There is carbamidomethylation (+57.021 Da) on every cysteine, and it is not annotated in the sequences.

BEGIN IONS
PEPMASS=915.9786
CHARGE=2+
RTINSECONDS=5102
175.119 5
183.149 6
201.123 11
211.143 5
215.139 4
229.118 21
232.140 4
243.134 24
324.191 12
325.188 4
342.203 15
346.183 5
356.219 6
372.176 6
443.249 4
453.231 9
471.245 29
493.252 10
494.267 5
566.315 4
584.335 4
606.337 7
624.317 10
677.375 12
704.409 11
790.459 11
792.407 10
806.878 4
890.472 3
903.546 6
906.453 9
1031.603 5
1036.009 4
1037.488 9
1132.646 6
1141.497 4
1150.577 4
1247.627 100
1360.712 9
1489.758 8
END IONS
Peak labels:
- y(1)+, 175.119
- y(3)+, 453.231
- y(4)+, 566.315
- y(6)+, 792.407
- y(7)+, 906.453
- y(8)+, 1037.488
- y(9)+, 1150.577
- y(10)+, 1247.627
- y(10)++, 624.317
- y(11)+, 1360.712
- y(12)+, 1489.758
- b(2)+, 229.118
- b(3)+, 342.203
- b(4)+, 471.245
- b(5)+, 584.335
- b(3)-H2O+, 324.191
- a(2)+, 201.123
- a(4)+, 443.249
- int LP-CO, 183.149
- int LP, 211.143
- int IE-CO, 215.139
- int IE, 243.134
- int IEL, 356.219
Ranked matches:
1) EVIELPLMNPELFMR [confident]
Mods: none
Elemental formula: C83H135N19O23S2
Error: +0.4 ppm
Intensity explained: 75%
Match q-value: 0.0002
Protein match: AAA+ ATPase domain-containing protein (PSYICH_LOCUS13174, A0A9P0GLE8)
Location: 150-164
Species: Psylliodes chrysocephalus

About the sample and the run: organism=Psylliodes chrysocephalus. Experimental condition: material: whole body, adult females (pool of 4). enzyme=trypsin. Data were collected with HCD fragmentation on Q Exactive.